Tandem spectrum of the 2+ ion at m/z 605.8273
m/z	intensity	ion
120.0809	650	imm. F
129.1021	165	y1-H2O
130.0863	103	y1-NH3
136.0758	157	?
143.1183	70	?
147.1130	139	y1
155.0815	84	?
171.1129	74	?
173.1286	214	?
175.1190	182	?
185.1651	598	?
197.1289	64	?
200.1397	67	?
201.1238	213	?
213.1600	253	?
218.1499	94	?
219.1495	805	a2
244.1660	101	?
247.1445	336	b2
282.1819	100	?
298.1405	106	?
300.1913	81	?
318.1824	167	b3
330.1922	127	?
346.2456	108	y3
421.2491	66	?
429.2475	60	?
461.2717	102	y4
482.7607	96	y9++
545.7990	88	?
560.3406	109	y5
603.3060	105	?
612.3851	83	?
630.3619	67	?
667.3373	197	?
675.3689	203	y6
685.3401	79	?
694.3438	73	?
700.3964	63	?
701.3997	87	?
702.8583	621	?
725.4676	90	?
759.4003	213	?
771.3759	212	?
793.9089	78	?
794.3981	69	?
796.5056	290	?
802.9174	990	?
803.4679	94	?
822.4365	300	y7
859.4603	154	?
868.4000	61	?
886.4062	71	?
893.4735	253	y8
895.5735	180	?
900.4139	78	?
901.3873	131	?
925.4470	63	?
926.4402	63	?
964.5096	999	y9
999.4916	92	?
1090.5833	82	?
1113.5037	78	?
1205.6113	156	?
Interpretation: FVAAFDVDAKK
Confidence in the match: 0.95
Next best: FVAAFDVDKAK (prob. 0.05)
Precursor mass error: +0.6 ppm
Share of listed intensity explained: 38%
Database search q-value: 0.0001
Neutral mass: 1209.640 Da
Residues the ladder does not order: F1-V2, A9-K10

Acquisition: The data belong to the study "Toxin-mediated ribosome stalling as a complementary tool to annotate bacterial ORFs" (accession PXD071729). Species: Mycobacterium tuberculosis H37Rv. Peptides were produced with trypsin as the protease. Note that the instrument was Orbitrap Eclipse.